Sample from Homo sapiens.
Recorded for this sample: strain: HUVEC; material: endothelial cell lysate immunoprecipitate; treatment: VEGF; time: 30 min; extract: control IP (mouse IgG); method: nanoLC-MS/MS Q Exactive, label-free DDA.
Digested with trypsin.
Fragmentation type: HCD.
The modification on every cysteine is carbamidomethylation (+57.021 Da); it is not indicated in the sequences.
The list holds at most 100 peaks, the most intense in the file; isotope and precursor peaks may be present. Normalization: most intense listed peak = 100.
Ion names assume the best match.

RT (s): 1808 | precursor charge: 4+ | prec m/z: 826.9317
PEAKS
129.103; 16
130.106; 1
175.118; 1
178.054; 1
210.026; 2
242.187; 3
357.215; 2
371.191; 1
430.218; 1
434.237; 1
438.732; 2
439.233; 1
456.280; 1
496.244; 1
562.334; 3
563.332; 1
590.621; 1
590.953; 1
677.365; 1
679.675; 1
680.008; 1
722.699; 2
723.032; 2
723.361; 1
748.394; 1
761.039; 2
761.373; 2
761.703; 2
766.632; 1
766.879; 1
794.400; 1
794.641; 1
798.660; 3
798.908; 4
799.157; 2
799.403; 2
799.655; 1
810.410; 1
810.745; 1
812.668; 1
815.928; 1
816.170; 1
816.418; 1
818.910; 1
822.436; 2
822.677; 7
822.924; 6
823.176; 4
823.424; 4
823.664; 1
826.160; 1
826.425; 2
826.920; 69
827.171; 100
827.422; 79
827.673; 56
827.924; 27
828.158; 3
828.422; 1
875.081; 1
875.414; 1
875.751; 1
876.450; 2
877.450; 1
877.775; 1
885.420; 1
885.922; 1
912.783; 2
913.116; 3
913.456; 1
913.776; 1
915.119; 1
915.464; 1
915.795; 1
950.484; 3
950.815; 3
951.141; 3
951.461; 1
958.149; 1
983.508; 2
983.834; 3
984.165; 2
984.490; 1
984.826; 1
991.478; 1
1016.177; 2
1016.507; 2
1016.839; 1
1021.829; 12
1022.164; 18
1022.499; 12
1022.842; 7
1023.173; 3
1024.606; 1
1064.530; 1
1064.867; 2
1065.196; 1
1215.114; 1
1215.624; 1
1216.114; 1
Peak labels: y1 (175.12), b2 (242.19), b3 (357.22), y8-NH3²⁺ (430.22), y4 (434.24), y8²⁺ (438.73), y8²⁺ 13C (439.23), b4 (456.28), y9²⁺ (496.24), y5 (562.33), y6 (677.37), y17³⁺ (679.68), y17³⁺ 13C (680.01), y18³⁺ (722.70), y18³⁺ 13C (723.03), y18³⁺ 13C2 (723.36), y7 (748.39), y19³⁺ (761.04), y19³⁺ 13C (761.37), y19³⁺ 13C2 (761.70), y26⁴⁺ (766.63), y26⁴⁺ 13C (766.88), y27⁴⁺ (798.66), y27⁴⁺ 13C (798.91), y27⁴⁺ 13C2 (799.16), y27⁴⁺ 13C3 (799.40), b20³⁺ (810.41), b20³⁺ 13C (810.75), precursor-H2O⁴⁺ (822.44), precursor-NH3⁴⁺ (822.68), precursor-NH3⁴⁺ 13C (822.92), precursor-NH3⁴⁺ 13C2 (823.18), precursor-NH3⁴⁺ 13C3 (823.42), y22³⁺ (875.08), y22³⁺ 13C (875.41), y22³⁺ 13C2 (875.75), y8 (876.45), y8 13C (877.45), y23³⁺ (912.78), y23³⁺ 13C (913.12), y23³⁺ 13C2 (913.46), b23³⁺ (915.12), y24³⁺ (950.48), y24³⁺ 13C (950.82), y25³⁺ (983.51), y25³⁺ 13C (983.83), y25³⁺ 13C2 (984.17), y9 (991.48), y26³⁺ (1021.83), y26³⁺ 13C (1022.16), y26³⁺ 13C2 (1022.50), b9 (1024.61), y27³⁺ (1064.53), y27³⁺ 13C (1064.87), y27³⁺ 13C2 (1065.20), b20²⁺ (1215.11), b20²⁺ 13C (1215.62)
Best match: LKDVLLQVDDERRNAEQYKDQADKASTR
Probability correct: 99%
Elemental formula: C138H230N44O50; Calculated monoisotopic mass: 3303.6807 Da; Neutral mass: 3303.698 Da; Stretches of unproven order: Q7-D9, R12-K19, A25-T27